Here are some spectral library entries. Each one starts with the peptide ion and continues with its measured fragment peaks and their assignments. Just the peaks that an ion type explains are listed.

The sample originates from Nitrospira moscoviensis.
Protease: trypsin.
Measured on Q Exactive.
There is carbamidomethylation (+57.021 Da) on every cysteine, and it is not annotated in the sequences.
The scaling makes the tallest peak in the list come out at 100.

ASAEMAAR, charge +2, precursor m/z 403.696
60.045|22% (S immonium)
102.056|26% (E immonium)
131.082|100% (a2)
141.066|29% (b2-H2O)
158.092|15% (y1-NH3)
159.077|77% (b2)
175.119|53% (y1)
212.103|21% (b3-H2O)
246.157|14% (y2)
317.194|40% (y3)
448.235|78% (y4)
559.267|12% (y5-H2O)
577.277|53% (y5)
648.316|36% (y6)
Reliability: 0.99

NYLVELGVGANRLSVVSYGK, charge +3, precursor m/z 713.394
147.113|12% (y1)
185.165|13% (int LV-CO)
186.124|11% (y2-H2O)
187.108|4% (y2-NH3)
201.124|8% (int LS)
204.135|44% (y2)
213.160|12% (int LV)
229.118|13% (int VE)
250.119|100% (a2)
261.087|5% (b2-NH3)
277.155|4% (y5^2)
278.114|43% (b2)
300.157|4% (int ELG)
342.203|9% (int LVE)
367.198|23% (y3)
373.187|8% (b3-H2O)
374.170|8% (b3-NH3)
391.198|53% (b3)
399.224|5% (int VELG)
454.230|33% (y4)
490.267|3% (b4)
553.299|10% (y5)
625.847|5% (y12^2)
675.384|3% (y13^2)
703.893|15% (y14^2)
739.401|3% (y7)
760.435|14% (y15^2)
824.955|15% (y16^2)
874.491|16% (y17^2)
931.032|10% (y18^2)
1233.664|3% (y12-NH3)
1250.689|14% (y12)
1406.780|9% (y14)
1407.793|9% (y14 M+1)
1519.860|3% (y15)
Reliability: 0.99

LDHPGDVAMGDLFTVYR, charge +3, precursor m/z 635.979
136.076|51% (Y immonium)
155.082|23% (int PG)
158.093|13% (y1-NH3)
175.119|57% (y1)
201.124|23% (a2)
249.123|10% (int FT)
270.109|20% (int PGD)
304.096|22% (int MGD)
321.156|21% (y2-NH3)
338.182|21% (y2)
366.178|38% (b3)
369.178|46% (int PGDV)
437.252|27% (y3)
538.300|88% (y4)
667.360|13% (y5-H2O)
668.345|9% (y5-NH3)
685.368|100% (y5)
706.352|17% (a7)
734.346|34% (b7)
798.451|37% (y6)
805.386|53% (b8)
913.482|13% (y7)
970.499|40% (y8)
1101.545|12% (y9)
1108.471|29% (b11)
Reliability: 0.99